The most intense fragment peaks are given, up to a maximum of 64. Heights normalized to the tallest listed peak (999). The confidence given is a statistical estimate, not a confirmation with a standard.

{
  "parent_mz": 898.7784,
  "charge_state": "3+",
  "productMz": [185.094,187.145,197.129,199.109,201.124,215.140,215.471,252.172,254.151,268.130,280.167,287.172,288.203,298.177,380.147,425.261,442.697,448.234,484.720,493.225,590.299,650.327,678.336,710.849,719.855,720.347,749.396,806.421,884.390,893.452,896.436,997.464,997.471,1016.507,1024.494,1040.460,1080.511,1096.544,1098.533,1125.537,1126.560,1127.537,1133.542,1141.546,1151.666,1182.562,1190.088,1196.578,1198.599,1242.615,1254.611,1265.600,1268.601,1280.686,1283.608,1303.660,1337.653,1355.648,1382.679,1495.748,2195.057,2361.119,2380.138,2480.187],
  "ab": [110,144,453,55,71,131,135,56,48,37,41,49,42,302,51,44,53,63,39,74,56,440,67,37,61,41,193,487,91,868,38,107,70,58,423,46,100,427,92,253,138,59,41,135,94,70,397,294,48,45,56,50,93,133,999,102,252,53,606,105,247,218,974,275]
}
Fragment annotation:
288.203,y2+
448.234,y3+
650.327,y5+
749.396,y6+
806.421,y7+
893.452,y8+
1024.494,y9+
1125.537,y10+
1196.578,y11+
1283.608,y12+
1382.679,y13+
1495.748,y14+
1016.507,y19++
2195.057,y20+
1141.546,y21++
1190.088,y22++
2480.187,y23+
215.140,b2+
720.347,b7+
1265.600,y12-H2O+
2361.119,y22-H2O+
197.129,b2-H2O+
298.177,b3-H2O+
187.145,a2+
185.094,internal PS
199.109,internal TP
201.124,internal VT
First choice: LTTPSYGDLNHLVSATMSGVTTC(+57.02)LR [99%]
Modifications: carbamidomethylation on C23; Elemental formula: C114H188N32O39S2; Error: -0.7 ppm; Matched intensity: 65%; Protein match: Tubulin beta chain (tubb2b, A0A8M1N7Z8); Position in protein: 244-268; Taxon: Danio rerio

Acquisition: Source organism: Danio rerio. Conditions of this sample: material: regenerating mandible tissue. Peptides were generated by digestion with trypsin. Instrument = Q Exactive HF. Charge deconvolution was applied to those fragments whose charge was readable.